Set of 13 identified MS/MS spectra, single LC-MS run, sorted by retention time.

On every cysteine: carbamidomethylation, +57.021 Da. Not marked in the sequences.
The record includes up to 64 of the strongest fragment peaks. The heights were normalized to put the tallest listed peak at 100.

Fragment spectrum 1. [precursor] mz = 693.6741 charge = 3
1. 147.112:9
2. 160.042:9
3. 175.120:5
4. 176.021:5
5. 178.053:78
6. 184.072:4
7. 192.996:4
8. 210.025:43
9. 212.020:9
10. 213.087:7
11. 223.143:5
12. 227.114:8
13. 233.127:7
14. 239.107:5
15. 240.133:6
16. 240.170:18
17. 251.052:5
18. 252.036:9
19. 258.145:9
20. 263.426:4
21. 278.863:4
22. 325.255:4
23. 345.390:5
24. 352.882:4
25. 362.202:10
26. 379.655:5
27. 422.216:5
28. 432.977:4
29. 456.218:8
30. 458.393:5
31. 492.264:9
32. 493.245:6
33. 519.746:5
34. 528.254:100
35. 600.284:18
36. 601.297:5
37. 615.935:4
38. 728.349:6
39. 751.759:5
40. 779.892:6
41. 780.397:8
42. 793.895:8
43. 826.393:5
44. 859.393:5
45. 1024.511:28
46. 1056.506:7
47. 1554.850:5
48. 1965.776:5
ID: RQWESRPDPYASLMSQK (90%)
Theoretical neutral mass: 2078.0004 Da
Peaks accounted for: y1 = 147.112, y2-NH3 = 258.145, y3 = 362.202, b6++ = 422.216, int. SRPD = 456.218, y4 = 493.245, b8-NH3++ = 519.746, b8++ = 528.254, b4 = 600.284, b12-H2O++ = 728.349, b13++ = 793.895, b6-NH3 = 826.393, b14++ = 859.393, y9 = 1024.511

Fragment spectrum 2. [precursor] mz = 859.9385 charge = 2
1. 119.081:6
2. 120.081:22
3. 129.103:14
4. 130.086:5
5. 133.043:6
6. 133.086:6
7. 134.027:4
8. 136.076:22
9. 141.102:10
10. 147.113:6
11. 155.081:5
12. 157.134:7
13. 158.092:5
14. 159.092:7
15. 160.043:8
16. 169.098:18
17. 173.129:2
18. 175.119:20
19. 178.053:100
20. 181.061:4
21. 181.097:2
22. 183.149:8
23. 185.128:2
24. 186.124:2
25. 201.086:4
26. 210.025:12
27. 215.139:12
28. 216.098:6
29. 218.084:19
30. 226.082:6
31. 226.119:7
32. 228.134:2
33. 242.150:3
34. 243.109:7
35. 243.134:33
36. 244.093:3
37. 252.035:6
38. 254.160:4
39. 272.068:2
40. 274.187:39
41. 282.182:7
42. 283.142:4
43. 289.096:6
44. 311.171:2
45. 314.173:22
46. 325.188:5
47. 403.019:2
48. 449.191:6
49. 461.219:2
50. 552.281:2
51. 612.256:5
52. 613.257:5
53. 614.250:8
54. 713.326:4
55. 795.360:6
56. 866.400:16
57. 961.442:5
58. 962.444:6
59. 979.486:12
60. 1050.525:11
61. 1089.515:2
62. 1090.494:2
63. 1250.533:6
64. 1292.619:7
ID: IEAINQAIANEYDVR (99%)
Theoretical neutral mass: 1717.8635 Da
Peaks accounted for: immonium Y = 136.076, y1-NH3 = 158.092, y1 = 175.119, a2 = 215.139, b2 = 243.134, y2 = 274.187, b3 = 314.173, y4 = 552.281, y6 = 795.360, y7 = 866.400, y8 = 979.486, y9 = 1050.525, y11 = 1292.619

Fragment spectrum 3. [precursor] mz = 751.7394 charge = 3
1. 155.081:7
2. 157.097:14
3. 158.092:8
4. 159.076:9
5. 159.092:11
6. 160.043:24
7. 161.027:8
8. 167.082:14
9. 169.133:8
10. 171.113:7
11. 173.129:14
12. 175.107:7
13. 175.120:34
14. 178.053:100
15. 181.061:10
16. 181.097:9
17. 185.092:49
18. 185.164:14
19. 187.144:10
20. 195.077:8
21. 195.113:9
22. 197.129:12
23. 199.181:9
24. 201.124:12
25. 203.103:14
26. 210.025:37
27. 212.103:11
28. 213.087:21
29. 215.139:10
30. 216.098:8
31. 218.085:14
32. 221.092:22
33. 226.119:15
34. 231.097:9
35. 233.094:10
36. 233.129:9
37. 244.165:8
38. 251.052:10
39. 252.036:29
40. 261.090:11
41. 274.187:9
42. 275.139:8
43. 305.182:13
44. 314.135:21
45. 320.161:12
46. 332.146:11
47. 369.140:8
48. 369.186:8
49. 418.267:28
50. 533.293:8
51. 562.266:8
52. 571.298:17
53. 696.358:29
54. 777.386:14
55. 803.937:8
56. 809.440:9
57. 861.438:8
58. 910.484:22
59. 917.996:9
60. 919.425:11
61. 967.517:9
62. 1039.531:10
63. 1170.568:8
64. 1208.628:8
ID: YGVVLDEIRPNANPELQAVR (90%)
Theoretical neutral mass: 2252.1913 Da
Peaks accounted for: y1-NH3 = 158.092, y1 = 175.120, b2 = 221.092, y2 = 274.187, b3 = 320.161, y14++ = 803.937, y15++ = 861.438, y16++ = 917.996, y17++ = 967.517, y11 = 1208.628

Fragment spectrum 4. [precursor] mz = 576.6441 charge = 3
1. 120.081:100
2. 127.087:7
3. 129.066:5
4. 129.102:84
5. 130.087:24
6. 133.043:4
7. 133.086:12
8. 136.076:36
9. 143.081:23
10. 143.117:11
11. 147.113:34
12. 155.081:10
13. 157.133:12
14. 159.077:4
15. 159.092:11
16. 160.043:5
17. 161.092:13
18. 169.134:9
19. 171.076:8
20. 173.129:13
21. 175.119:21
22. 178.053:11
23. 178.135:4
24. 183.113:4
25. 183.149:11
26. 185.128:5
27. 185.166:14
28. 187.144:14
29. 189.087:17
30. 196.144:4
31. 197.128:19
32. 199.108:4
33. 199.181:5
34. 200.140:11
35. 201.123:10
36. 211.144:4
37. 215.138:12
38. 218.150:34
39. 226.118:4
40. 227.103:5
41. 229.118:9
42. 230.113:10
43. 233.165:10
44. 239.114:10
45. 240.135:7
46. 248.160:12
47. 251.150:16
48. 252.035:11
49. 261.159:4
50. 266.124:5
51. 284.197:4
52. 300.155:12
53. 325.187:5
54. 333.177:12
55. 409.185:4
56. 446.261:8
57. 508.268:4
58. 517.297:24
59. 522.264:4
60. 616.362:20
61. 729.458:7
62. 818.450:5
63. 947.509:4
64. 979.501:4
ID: STLTQLHEIEQSLTK (90%)
Theoretical neutral mass: 1726.9101 Da
Peaks accounted for: y1-H2O = 129.102, y1-NH3 = 130.087, y1 = 147.113, a2 = 161.092, b2-H2O = 171.076, b2 = 189.087, y2 = 248.160, y7 = 818.450, y8 = 947.509

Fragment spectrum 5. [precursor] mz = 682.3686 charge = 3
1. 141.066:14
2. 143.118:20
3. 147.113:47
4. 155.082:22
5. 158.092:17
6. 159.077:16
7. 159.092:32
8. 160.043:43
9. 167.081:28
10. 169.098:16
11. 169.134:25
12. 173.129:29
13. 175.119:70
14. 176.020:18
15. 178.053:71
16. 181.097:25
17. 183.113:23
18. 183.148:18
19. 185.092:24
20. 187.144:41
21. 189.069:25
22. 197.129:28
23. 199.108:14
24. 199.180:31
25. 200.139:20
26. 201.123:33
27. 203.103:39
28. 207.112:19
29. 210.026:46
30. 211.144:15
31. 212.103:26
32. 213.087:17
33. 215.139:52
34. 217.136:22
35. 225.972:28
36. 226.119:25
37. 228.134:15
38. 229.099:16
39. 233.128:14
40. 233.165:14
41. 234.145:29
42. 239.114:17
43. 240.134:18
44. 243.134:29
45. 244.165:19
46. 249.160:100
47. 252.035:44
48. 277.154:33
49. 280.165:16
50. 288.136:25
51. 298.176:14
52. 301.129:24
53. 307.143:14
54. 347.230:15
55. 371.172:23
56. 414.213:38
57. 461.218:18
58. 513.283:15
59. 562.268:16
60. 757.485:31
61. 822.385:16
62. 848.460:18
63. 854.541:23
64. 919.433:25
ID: LYIYHVCGQGPPSLLLSK (90%)
Theoretical neutral mass: 2044.0816 Da
Peaks accounted for: y1 = 147.113, y2 = 234.145, a2 = 249.160, b2 = 277.154, y3 = 347.230, y7 = 757.485, y8 = 854.541

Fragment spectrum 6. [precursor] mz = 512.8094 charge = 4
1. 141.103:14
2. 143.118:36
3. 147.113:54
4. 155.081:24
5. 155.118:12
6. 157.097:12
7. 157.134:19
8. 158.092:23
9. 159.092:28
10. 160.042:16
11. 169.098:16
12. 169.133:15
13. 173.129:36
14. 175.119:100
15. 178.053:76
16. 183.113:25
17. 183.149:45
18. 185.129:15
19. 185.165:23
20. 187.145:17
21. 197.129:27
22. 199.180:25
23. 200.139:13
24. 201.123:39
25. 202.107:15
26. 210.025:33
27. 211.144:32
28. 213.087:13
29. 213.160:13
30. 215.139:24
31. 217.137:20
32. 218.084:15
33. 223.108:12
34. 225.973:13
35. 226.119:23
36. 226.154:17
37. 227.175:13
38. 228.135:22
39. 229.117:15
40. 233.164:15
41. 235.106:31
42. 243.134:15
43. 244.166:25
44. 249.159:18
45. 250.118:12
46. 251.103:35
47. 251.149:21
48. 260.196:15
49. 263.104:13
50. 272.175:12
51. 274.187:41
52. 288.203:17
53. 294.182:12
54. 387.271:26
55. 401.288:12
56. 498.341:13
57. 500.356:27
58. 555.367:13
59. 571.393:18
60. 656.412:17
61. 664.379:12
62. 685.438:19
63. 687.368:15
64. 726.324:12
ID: LTSPEALKPSVVGITGPLIR (90%)
Theoretical neutral mass: 2047.2041 Da
Peaks accounted for: y1-NH3 = 158.092, y1 = 175.119, a2 = 187.145, b2-H2O = 197.129, b2 = 215.139, y2 = 288.203, y3 = 401.288, y4 = 498.341, y5 = 555.367, y6 = 656.412

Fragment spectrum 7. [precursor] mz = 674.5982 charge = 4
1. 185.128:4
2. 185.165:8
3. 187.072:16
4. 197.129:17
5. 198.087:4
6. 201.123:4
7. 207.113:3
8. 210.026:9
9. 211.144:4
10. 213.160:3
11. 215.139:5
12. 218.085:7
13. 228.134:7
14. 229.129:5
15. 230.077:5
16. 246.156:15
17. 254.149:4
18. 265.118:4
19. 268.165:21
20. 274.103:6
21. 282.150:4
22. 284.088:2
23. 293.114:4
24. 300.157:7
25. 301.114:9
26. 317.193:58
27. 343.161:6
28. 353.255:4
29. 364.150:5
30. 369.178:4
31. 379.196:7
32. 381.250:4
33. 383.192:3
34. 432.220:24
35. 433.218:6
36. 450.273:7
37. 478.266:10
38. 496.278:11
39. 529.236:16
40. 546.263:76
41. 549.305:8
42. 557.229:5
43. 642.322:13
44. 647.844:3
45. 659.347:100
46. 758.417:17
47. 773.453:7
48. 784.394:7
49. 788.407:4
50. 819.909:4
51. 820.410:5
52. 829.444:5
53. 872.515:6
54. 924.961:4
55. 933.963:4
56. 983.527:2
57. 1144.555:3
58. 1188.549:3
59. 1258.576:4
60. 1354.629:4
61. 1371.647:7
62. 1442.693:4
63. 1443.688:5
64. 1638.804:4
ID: EGLPVALDKHTLGFDTGDAVLNDAAR (90%)
Theoretical neutral mass: 2694.3613 Da
Peaks accounted for: int. AL = 185.128, int. VL-CO = 185.165, b2 = 187.072, int. PV = 197.129, int. LP = 211.144, int. VL = 213.160, int. TL = 215.139, int. LN = 228.134, y2-NH3 = 229.129, int. ND = 230.077, y2 = 246.156, int. GLP = 268.165, int. DTG = 274.103, b3 = 300.157, int. NDA = 301.114, y3 = 317.193, int. LND = 343.161, int. FDT = 364.150, b4-H2O = 379.196, int. LPVA = 381.250, y4 = 432.220, b5-H2O = 478.266, b5 = 496.278, y5-NH3 = 529.236, y5 = 546.263, b6-H2O = 549.305, y6-NH3 = 642.322, y6 = 659.347, y7 = 758.417, b15-H2O++ = 788.407, b18-H2O++ = 924.961, b18++ = 933.963

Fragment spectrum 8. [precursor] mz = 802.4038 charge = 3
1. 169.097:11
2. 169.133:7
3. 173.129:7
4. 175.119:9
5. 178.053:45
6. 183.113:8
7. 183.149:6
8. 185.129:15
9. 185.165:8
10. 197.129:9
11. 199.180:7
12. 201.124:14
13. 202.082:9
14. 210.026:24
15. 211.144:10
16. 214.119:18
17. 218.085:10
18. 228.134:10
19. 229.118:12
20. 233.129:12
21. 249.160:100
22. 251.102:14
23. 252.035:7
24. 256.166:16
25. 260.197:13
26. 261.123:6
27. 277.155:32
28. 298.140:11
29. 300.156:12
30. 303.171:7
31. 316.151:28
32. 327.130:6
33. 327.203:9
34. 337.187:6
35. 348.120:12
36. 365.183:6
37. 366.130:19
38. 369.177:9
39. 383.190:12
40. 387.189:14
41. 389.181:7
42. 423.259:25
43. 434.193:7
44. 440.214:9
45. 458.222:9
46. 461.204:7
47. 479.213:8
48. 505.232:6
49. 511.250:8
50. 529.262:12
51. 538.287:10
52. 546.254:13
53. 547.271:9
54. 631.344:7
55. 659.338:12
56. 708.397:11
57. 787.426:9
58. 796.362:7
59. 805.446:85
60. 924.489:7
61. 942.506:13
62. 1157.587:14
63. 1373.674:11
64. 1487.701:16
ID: LYSDLAAALNSESQHPGIDYIK (99%)
Theoretical neutral mass: 2404.1911 Da
Peaks accounted for: int. AAA = 214.119, a2 = 249.160, int. LAA = 256.166, y2 = 260.197, b2 = 277.155, int. SDL-H2O = 298.140, int. DLA = 300.156, int. SDL = 316.151, int. LAAA = 327.203, int. YSD-H2O = 348.120, int. YSD = 366.130, int. PGID = 383.190, int. SDLA = 387.189, y3 = 423.259, b4-H2O = 461.204, b4 = 479.213, y4 = 538.287, int. PGIDY = 546.254, int. PGIDYI = 659.338, y6 = 708.397, y7-H2O = 787.426, y7 = 805.446, y8-H2O = 924.489, y8 = 942.506, y10 = 1157.587, y12 = 1373.674, y13 = 1487.701

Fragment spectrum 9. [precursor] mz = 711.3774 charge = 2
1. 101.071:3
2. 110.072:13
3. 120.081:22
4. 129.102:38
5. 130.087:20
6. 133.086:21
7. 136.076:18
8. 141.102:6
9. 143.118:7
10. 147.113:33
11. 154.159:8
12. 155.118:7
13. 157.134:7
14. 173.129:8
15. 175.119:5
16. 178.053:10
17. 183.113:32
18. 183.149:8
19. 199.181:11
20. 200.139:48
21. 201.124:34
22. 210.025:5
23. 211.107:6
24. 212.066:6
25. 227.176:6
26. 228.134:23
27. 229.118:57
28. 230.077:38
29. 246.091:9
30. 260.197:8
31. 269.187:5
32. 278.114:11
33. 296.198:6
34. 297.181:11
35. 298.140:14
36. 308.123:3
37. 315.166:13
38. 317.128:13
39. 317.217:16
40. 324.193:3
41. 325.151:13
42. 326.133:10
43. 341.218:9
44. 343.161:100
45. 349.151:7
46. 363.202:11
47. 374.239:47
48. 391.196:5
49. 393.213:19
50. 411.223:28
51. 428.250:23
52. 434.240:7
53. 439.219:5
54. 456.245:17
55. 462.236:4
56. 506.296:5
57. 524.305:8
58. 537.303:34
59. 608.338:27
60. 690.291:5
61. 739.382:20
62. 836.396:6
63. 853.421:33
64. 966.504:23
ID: LDNLLNMAYGGIK (99%)
Theoretical neutral mass: 1420.7384 Da
Peaks accounted for: y1-H2O = 129.102, y1-NH3 = 130.087, immonium Y = 136.076, y1 = 147.113, int. LL-CO = 199.181, int. NL-CO = 200.139, a2 = 201.124, b2-H2O = 211.107, int. LL = 227.176, int. NL = 228.134, b2 = 229.118, int. DN = 230.077, int. NM = 246.091, y2 = 260.197, int. YGG = 278.114, a3 = 315.166, int. NMA = 317.128, y3 = 317.217, b3-H2O = 325.151, b3-NH3 = 326.133, int. NLL = 341.218, b3 = 343.161, int. AYGG = 349.151, y4 = 374.239, int. YGGI = 391.196, a4 = 428.250, b4-NH3 = 439.219, b4 = 456.245, y5 = 537.303, y6 = 608.338, y7 = 739.382, y8-NH3 = 836.396, y8 = 853.421, y9 = 966.504

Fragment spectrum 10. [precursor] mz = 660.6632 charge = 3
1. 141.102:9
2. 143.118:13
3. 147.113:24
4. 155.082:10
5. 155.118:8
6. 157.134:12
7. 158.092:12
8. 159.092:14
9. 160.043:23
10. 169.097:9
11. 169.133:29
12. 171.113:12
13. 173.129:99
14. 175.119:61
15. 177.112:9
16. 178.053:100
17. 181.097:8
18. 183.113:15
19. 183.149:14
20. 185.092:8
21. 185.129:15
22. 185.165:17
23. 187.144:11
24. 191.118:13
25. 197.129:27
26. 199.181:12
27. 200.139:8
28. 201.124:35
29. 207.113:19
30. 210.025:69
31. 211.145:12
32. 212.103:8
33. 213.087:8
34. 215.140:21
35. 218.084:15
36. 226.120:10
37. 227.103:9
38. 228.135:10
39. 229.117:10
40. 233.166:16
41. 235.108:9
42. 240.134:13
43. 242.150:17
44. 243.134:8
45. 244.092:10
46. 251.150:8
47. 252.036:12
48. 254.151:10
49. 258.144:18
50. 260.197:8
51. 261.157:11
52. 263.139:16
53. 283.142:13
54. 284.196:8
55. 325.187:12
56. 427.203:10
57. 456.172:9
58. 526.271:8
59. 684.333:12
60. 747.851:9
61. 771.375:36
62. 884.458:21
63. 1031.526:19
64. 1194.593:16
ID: SIQDTAGLYFLSSAVHDR (99%)
Theoretical neutral mass: 1978.9749 Da
Peaks accounted for: y1-NH3 = 158.092, a2 = 173.129, y1 = 175.119, b2-H2O = 183.113, b2 = 201.124, int. SAV-H2O = 240.134, int. AGL = 242.150, int. SAV = 258.144, y3 = 427.203, y4 = 526.271, y6 = 684.333, y7 = 771.375, y8 = 884.458, y9 = 1031.526, y10 = 1194.593

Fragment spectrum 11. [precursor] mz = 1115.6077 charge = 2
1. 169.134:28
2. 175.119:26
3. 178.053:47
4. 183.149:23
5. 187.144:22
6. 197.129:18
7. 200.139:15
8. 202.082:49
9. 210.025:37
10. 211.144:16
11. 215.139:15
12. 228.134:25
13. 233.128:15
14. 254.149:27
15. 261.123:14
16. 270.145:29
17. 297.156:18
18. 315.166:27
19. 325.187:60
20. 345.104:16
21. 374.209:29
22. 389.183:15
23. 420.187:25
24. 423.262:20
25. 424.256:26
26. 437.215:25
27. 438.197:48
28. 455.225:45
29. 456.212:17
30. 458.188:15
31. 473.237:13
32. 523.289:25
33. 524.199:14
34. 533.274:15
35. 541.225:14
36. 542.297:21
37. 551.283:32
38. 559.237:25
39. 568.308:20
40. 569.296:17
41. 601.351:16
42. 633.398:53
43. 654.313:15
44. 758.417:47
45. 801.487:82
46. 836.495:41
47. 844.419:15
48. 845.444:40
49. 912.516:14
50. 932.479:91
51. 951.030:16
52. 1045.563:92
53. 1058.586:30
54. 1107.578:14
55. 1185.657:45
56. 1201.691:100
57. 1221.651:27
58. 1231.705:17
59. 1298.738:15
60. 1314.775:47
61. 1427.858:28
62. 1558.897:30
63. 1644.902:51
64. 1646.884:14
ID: SNLGTIPVQVYGAEPAPIYIK (90%)
Theoretical neutral mass: 2229.2045 Da
Peaks accounted for: b2 = 202.082, b3-H2O = 297.156, b3 = 315.166, int. PVQ = 325.187, int. PIY = 374.209, y3 = 423.262, int. PVQV = 424.256, b5-H2O = 455.225, b5-NH3 = 456.212, b5 = 473.237, int. PAPIY = 542.297, b6-H2O = 568.308, b6-NH3 = 569.296, y5 = 633.398, y7 = 801.487, y8-H2O = 912.516, y10 = 1058.586, y11 = 1221.651, y15 = 1644.902

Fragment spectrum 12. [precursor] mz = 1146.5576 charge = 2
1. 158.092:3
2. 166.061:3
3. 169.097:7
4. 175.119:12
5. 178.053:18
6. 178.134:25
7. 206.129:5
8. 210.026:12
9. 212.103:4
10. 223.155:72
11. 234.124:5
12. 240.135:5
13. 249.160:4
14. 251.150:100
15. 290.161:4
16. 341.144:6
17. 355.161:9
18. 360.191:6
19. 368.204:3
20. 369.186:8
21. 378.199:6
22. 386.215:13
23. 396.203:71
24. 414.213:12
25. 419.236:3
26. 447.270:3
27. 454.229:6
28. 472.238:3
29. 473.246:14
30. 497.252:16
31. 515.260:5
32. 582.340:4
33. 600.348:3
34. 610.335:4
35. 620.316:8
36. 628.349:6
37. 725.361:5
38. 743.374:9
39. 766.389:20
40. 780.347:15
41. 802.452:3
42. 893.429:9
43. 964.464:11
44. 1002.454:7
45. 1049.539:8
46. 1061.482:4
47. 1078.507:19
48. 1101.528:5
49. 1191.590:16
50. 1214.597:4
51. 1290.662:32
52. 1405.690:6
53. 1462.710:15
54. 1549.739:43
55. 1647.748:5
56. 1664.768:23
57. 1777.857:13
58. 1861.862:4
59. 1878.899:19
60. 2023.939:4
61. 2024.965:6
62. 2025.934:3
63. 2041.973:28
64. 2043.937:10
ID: HLYTLDSGDVINALCFSPNR (99%)
Theoretical neutral mass: 2291.1005 Da
Peaks accounted for: y1-NH3 = 158.092, y1 = 175.119, int. PN = 212.103, a2 = 223.155, b2 = 251.150, y3-H2O = 368.204, y3-NH3 = 369.186, y3 = 386.215, b3-H2O = 396.203, b3 = 414.213, y4 = 473.246, b4-H2O = 497.252, b4 = 515.260, a5 = 600.348, b5-H2O = 610.335, y5 = 620.316, b5 = 628.349, b6-H2O = 725.361, b6 = 743.374, y6 = 780.347, y7 = 893.429, y8 = 964.464, b9 = 1002.454, y9-NH3 = 1061.482, y9 = 1078.507, b10 = 1101.528, y10 = 1191.590, b11 = 1214.597, y11 = 1290.662, y12 = 1405.690, y13 = 1462.710, y14 = 1549.739, y15-NH3 = 1647.748, y15 = 1664.768, y16 = 1777.857, y17-NH3 = 1861.862, y17 = 1878.899, y18-H2O = 2023.939, y18 = 2041.973

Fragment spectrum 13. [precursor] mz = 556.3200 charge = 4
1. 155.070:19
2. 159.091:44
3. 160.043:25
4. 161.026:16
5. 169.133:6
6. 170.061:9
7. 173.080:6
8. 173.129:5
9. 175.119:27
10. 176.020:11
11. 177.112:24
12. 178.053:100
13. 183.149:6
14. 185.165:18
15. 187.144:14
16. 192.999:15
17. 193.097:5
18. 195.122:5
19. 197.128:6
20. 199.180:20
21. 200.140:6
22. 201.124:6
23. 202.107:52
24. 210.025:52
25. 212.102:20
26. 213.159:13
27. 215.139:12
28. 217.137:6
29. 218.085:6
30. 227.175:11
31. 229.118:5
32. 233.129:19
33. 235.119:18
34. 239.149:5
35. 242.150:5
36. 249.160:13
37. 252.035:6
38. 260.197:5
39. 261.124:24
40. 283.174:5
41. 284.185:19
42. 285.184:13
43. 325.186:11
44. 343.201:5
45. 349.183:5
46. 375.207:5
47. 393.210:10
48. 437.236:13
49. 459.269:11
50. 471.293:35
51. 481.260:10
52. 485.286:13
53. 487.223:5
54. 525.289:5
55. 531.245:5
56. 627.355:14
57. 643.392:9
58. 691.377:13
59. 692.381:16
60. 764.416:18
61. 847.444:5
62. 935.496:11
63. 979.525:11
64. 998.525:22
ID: LLMLQNALTLLPHHAGLNPR (90%)
Theoretical neutral mass: 2221.2518 Da
Peaks accounted for: y1 = 175.119, a2 = 199.180, b2 = 227.175, y6 = 627.355, y7 = 764.416, y9 = 998.525

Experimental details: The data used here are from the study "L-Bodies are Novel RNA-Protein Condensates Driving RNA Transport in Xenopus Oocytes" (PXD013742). organism=Xenopus laevis. The study isolates L-bodies, RNA-protein condensates involved in RNA localization in Xenopus oocytes, and characterizes their proteome. Cross-linked stage II oocyte lysate was separated by size-exclusion chromatography, and void-volume fraction pools were immunoprecipitated with antibodies against an hnRNP protein or Staufen, or with control IgG, for LC-MS/MS. Recorded for this sample: material: oocyte lysate, cross-linked, size-exclusion void-volume fractions; time: stage II oocyte. Enzymatic digestion was performed using trypsin. Which instrument? Q Exactive.